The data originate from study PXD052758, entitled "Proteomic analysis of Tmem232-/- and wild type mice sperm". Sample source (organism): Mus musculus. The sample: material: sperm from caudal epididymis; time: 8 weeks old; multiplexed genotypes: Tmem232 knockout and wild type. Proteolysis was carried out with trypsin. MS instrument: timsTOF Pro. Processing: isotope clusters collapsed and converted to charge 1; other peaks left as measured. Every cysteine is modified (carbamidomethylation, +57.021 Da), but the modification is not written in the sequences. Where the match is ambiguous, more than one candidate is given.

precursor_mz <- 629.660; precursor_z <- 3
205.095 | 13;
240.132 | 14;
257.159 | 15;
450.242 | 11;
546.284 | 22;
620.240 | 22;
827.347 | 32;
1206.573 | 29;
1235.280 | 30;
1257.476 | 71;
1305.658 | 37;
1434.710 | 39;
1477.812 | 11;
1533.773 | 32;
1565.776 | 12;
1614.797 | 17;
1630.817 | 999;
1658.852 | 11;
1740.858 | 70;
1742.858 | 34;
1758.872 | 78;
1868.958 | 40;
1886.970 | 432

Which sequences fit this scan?
* KQPVEVDRDQLEQFR, confident, 99%

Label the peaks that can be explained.
240.132 → b2-NH3
257.159 → b2
450.242 → y3
546.284 → y8^2
1206.573 → y9
1305.658 → y10
1434.710 → y11
1533.773 → y12
1565.776 → b13
1630.817 → y13
1740.858 → y14-H2O
1758.872 → y14
1886.970 → parent

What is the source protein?
Carbonic anhydrase 5B, mitochondrial (Ca5b, Q9QZA0), residues 249 to 263.

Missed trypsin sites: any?
Cleavage did not occur after K1 and R8; the total is 2.